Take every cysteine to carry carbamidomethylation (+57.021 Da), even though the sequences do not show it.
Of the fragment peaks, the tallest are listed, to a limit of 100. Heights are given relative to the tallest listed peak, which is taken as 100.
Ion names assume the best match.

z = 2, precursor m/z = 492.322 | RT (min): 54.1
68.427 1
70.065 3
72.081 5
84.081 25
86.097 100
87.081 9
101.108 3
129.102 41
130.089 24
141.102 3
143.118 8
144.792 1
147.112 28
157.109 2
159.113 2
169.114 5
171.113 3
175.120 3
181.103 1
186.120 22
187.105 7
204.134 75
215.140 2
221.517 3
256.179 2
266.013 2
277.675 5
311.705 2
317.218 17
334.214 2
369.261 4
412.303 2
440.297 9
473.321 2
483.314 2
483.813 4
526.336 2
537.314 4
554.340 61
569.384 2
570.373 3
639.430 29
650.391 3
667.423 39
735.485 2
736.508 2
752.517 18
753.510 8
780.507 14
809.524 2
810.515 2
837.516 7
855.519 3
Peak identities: y(1) +K (147.112), y(2) +G (204.134), y(3) +L (317.218), b(2) +RV (256.179), b(3) +L (369.261), b(4) +A (440.297), b(5) +N (554.340), b(5)++ (277.675), b(6) +L (667.423), b(6)++ (334.214), b(7) +L (780.507), y(1)-H2O (129.102), y(2)-NH3 (187.105), b(5)-NH3 (537.314), b(6)-NH3 (650.391), a(4) (412.303), a(6) (639.430), a(7) (752.517), p-H2O++ (483.314), int. LG-CO (143.118), int. LG (171.113), imm V (72.081), imm K-NH3 (84.081), imm L/I (86.097), imm K (101.108)
Best hit: RVLANLLGK [99%]
PTMs: none
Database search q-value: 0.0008
Source protein: Phosphoenolpyruvate-protein phosphotransferase (ptsI, A0A0H2ZMY1)
Organism: Streptococcus pneumoniae
Neutral mass: 982.629 Da
Order not fixed by the main ion series: R1-V2

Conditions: The study covers Streptococcus pneumoniae TIGR4 and Streptococcus pneumoniae D39. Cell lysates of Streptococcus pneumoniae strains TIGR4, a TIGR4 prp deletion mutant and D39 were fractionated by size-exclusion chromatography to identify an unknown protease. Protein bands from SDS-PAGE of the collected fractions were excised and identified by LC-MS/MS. Sample conditions: strain: TIGR4; genotype: wild type; material: cell lysate; extract: size-exclusion fractions 4-5, >10 kDa, SDS-PAGE band. The sample was digested using trypsin. Instrument used: Q Exactive HF.